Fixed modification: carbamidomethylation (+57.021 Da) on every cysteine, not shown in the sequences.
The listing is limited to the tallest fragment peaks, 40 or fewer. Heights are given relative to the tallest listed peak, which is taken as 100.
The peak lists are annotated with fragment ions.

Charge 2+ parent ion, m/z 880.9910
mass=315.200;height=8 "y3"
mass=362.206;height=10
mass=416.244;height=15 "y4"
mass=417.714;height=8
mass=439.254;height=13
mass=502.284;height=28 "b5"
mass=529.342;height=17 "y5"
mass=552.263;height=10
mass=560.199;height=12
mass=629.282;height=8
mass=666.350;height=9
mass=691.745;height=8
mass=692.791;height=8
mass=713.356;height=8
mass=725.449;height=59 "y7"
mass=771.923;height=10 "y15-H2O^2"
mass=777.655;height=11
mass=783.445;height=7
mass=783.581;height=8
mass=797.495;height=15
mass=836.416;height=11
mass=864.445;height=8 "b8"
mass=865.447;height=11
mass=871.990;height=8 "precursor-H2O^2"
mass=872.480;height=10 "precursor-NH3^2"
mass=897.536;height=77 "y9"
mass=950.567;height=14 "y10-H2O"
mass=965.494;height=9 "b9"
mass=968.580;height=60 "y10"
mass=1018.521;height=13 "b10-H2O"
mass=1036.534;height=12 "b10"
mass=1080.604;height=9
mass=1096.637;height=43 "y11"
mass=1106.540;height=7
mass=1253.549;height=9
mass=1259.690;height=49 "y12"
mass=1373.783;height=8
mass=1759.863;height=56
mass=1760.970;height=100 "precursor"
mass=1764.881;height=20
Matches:
- ISSTLYQATAPVLTPAK, probability 0.99
Elemental formula: C80H133N19O25; Monoisotopic mass: 1759.9720 Da; Precursor mass error: -2.6 ppm; Share of listed intensity explained: 67%; Bonds covered: 9 of 16; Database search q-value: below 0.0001; Taxon: Bos taurus; Measured neutral mass: 1759.967 Da; Stretches of unproven order: I1-L5, P11-V12, P15-K17

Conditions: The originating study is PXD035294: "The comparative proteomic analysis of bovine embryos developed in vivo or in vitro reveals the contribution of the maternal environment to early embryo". The sample under study is from Bos taurus. Digest: trypsin. Source instrument: timsTOF.